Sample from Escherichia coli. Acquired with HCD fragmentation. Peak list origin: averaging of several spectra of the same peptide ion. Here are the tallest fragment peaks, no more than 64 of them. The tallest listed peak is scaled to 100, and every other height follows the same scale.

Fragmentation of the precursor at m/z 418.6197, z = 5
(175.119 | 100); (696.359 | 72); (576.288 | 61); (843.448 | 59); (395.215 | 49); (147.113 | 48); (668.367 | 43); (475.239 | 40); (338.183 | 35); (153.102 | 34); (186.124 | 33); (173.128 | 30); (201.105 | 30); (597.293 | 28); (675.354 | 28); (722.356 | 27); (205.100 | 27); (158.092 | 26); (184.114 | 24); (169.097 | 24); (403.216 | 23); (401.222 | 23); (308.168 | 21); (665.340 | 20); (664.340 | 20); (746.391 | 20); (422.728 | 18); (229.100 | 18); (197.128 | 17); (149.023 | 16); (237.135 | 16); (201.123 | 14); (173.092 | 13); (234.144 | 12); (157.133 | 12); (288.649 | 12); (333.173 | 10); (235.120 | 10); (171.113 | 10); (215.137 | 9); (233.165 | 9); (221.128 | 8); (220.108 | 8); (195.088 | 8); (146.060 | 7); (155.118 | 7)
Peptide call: RTHMAVHPMGKPAVTHYR
Certainty: confident, 99%
Competing matches: none found
Matched intensity: 66% | Bonds covered: 10 of 17 | Source protein: Ribosomal large subunit pseudouridine synthase D (rluD, P33643) | Species: Escherichia coli
Fragment matches:
158.092	y1-17
169.097	PA internal
171.113	AV internal
173.128	VT-28 internal
175.119	y1
186.124	GK internal
201.105	PM-28 internal
201.123	VT internal
229.100	PM internal
235.120	HP internal
237.135	VH internal
288.649	y4^2+
308.168	AVH internal
338.183	y2
395.215	b3
475.239	y3
576.288	y4
597.293	b5
668.367	a6
675.354	y5
696.359	b6
746.391	y6
843.448	y7